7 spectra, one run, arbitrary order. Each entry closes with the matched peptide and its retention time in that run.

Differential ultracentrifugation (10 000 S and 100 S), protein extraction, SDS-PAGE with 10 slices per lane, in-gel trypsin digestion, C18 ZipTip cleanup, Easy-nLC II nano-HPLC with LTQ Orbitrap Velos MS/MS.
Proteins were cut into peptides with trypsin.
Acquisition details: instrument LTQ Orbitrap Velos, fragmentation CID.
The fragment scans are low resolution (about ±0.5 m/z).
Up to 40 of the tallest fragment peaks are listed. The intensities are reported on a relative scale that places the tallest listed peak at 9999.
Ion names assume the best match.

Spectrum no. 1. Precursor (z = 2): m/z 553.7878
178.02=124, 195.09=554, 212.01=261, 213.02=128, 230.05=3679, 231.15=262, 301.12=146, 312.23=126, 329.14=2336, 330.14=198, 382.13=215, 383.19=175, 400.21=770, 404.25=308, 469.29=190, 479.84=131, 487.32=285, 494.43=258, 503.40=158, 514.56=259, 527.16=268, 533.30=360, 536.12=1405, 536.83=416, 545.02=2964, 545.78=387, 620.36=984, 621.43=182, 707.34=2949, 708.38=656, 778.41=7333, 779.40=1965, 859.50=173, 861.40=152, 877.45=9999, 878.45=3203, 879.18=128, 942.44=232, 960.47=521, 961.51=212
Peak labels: 404.25 -> y4, 533.30 -> y5 +E, 620.36 -> y6 +S, 707.34 -> y7 +S, 778.41 -> y8 +A, 877.45 -> y9 +V, 230.05 -> b2 +TQ, 329.14 -> b3 +V, 400.21 -> b4 +A, 487.32 -> b5 +S, 861.40 -> b9, 960.47 -> b10 +V, 859.50 -> y9-H2O, 494.43 -> y10-H2O 2+, 212.01 -> b2-H2O, 382.13 -> b4-H2O, 942.44 -> b10-H2O, 545.02 -> parent-H2O 2+, 621.43 -> y6 M+1, 708.38 -> y7 M+1, 779.40 -> y8 M+1, 878.45 -> y9 M+1, 961.51 -> b10 M+1
Possible sequences:
#1 TQVASSESAVK, probability 0.99
RT: 11.9 min

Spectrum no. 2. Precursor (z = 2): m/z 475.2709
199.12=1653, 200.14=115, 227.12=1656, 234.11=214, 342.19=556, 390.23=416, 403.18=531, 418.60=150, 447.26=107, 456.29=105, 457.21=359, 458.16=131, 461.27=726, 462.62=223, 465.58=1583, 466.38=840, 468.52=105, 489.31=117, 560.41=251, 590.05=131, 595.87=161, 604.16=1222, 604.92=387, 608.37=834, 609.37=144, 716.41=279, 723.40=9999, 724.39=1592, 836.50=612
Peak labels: 234.11 -> y2 +SK, 390.23 -> y4 +GV, 608.37 -> y6 +FA, 723.40 -> y7 +D, 836.50 -> y8 +L, 227.12 -> b2 +LL, 342.19 -> b3 +D, 489.31 -> b4 +F, 560.41 -> b5 +A, 716.41 -> b7 +GV, 199.12 -> a2, 609.37 -> y6 M+1, 724.39 -> y7 M+1
Possible sequences:
#1 LLDFAGVSK, probability 0.99
RT: 46.7 min

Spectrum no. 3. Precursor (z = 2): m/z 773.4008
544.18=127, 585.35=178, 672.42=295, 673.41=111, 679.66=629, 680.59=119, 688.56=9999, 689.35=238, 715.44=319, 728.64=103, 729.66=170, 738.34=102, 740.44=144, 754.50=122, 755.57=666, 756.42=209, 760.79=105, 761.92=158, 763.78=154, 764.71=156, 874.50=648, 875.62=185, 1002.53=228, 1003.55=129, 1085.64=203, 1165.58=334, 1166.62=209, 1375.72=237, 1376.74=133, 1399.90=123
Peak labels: 585.35 -> y4, 1002.53 -> y8, 1165.58 -> y9 +Y, 1375.72 -> y11 +PI, 688.56 -> y11 2+, 1003.55 -> y8 M+1, 1166.62 -> y9 M+1, 1376.74 -> y11 M+1
Possible sequences:
#1 AVPIYQTTSYQFK, probability 0.99
RT: 45.0 min

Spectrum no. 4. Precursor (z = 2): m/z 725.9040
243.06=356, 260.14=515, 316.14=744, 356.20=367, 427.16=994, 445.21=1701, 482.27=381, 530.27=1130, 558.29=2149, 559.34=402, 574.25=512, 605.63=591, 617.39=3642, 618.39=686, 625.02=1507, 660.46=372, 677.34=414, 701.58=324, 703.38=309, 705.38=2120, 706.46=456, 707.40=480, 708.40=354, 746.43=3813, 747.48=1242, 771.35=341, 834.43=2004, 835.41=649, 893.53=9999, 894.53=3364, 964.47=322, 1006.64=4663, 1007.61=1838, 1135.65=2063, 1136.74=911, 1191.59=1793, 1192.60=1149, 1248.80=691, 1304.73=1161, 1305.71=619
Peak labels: 260.14 -> y2 +IK, 617.39 -> y5 +PFI, 746.43 -> y6 +E, 893.53 -> y7 +F, 1006.64 -> y8 +L, 1135.65 -> y9 +E, 1248.80 -> y10 +L, 625.02 -> y10 2+, 660.46 -> y11 2+ +A, 316.14 -> b3 +MAL, 445.21 -> b4 +E, 558.29 -> b5 +L, 705.38 -> b6 +F, 834.43 -> b7 +E, 1191.59 -> b10 +PFI, 1304.73 -> b11 +I, 356.20 -> y3-NH3, 427.16 -> b4-H2O, 530.27 -> a5, 677.34 -> a6, 559.34 -> b5 M+1, 618.39 -> y5 M+1, 706.46 -> b6 M+1, 747.48 -> y6 M+1, 835.41 -> b7 M+1, 894.53 -> y7 M+1, 1007.61 -> y8 M+1, 1136.74 -> y9 M+1, 1192.60 -> b10 M+1, 1305.71 -> b11 M+1
Possible sequences:
#1 MALELFEPFIIK, probability 0.99
RT: 75.4 min

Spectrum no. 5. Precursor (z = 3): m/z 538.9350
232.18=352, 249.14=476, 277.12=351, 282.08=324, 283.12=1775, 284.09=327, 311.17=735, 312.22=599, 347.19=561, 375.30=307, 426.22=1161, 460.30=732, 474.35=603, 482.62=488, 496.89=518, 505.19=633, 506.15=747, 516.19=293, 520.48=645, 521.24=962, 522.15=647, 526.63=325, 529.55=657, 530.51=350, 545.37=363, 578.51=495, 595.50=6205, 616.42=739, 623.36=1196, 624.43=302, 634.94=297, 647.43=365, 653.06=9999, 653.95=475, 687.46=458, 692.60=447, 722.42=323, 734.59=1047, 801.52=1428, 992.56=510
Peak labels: 232.18 -> y2 +GR, 347.19 -> y3 +D, 460.30 -> y4 +I, 623.36 -> y5 +Y, 722.42 -> y6 +V, 595.50 -> y11 2+, 653.06 -> y12 2+ +D, 734.59 -> y13 2+ +Y, 311.17 -> b2 +FY, 426.22 -> b3 +D, 992.56 -> b9, 496.89 -> b9 2+, 578.51 -> b10 2+ +Y, 634.94 -> b11 2+ +I, 692.60 -> b12 2+ +D, 505.19 -> b4-H2O, 283.12 -> a2, 624.43 -> y5 M+1
Possible sequences:
#1 FYDPQKGGVYIDGR, probability 0.99
RT: 37.9 min

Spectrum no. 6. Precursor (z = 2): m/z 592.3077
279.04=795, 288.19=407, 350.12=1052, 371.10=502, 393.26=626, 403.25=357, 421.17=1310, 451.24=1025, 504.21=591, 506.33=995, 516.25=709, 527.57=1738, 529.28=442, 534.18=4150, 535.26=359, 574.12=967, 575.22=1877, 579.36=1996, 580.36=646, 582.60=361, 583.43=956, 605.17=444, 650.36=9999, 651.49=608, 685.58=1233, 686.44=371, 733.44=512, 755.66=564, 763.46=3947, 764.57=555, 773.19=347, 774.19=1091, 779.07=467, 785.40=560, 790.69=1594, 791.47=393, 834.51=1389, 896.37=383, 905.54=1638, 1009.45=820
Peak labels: 288.19 -> y2 +LR, 451.24 -> y3 +Y, 579.36 -> y4 +Q, 650.36 -> y5 +A, 763.46 -> y6 +I, 834.51 -> y7 +A, 905.54 -> y8 +A, 279.04 -> b2 +YD, 350.12 -> b3 +A, 421.17 -> b4 +A, 534.18 -> b5 +I, 605.17 -> b6 +A, 733.44 -> b7 +Q, 896.37 -> b8 +Y, 1009.45 -> b9 +L, 403.25 -> b4-H2O, 516.25 -> b5-H2O, 393.26 -> a4, 583.43 -> parent-H2O 2+, 535.26 -> b5 M+1, 580.36 -> y4 M+1, 651.49 -> y5 M+1, 764.57 -> y6 M+1
Possible sequences:
#1 YDAAIAQYLR, probability 0.99
RT: 49.4 min

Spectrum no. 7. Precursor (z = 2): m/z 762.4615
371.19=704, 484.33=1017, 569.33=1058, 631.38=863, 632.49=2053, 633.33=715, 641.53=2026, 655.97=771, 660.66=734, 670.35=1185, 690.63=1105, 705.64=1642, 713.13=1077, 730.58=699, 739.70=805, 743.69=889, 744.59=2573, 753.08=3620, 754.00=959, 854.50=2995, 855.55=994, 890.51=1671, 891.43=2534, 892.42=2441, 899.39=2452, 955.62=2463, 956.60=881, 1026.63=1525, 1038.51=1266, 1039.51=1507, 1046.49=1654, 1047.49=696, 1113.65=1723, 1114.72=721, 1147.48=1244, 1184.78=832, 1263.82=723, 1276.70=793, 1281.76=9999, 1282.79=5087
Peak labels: 854.50 -> y8, 955.62 -> y9 +T, 1026.63 -> y10 +A, 1113.65 -> y11 +S, 1184.78 -> y12 +A, 1281.76 -> y13 +P, 641.53 -> y13 2+, 705.64 -> y14 2+ +K, 569.33 -> b7, 670.35 -> b8 +T, 1276.70 -> b14, 1263.82 -> y13-H2O, 632.49 -> y13-H2O 2+, 753.08 -> parent-H2O 2+, 855.55 -> y8 M+1, 956.60 -> y9 M+1, 1114.72 -> y11 M+1, 1282.79 -> y13 M+1
Possible sequences:
#1 GGKPASATPLLLGITK, probability 0.99
RT: 42.8 min